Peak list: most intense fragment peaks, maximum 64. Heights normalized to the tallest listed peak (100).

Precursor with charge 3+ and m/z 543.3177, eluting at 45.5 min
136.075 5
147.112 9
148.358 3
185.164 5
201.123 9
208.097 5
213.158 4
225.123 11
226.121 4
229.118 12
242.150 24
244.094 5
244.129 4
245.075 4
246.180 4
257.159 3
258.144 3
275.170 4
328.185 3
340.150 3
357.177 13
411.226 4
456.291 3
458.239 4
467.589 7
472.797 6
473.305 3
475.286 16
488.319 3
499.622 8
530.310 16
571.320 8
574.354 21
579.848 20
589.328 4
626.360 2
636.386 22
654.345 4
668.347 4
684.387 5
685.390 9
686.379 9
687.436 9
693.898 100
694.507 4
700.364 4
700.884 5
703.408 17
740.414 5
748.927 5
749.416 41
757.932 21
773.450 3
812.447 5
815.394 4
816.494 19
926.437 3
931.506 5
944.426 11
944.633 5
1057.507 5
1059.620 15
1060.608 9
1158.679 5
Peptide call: LQDLVDKLQSK(gg)VK
How sure: 80%
Competing matches: LQDLVDKLQSKVK(gg) (15%)
The site of the modification is ambiguous.
Source protein: Myosin-1 (Myh1, Q5SX40) | Protein positions: 1871-1883 | Species: Mus musculus
Assignments, taking the likeliest candidate: 147.112 y1, 185.164 int(LV-CO), 201.123 int(DL-CO), 213.158 int(LV), 225.123 b2-NH3, 229.118 int(DL), 242.150 b2, 244.094 int(QD), 244.129 int(DK), 246.180 y2, 328.185 int(DLV), 340.150 b3-NH3, 357.177 b3, 472.797 y7++, 488.319 y3, 530.310 y8++, 571.320 int(LQSK(gg)), 579.848 y9++, 636.386 y10++, 685.390 y5-H2O, 686.379 y5-NH3, 693.898 y11++, 703.408 y5, 748.927 y12-H2O++, 749.416 y12-NH3++, 757.932 y12++, 812.447 b7, 816.494 y6, 1059.620 y8, 1158.679 y9

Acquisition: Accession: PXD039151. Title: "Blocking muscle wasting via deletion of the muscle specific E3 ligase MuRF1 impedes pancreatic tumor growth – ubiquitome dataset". Sample source (organism): Mus musculus. Cleavage enzyme: trypsin. Spectra were recorded on Orbitrap Fusion Lumos using HCD fragmentation.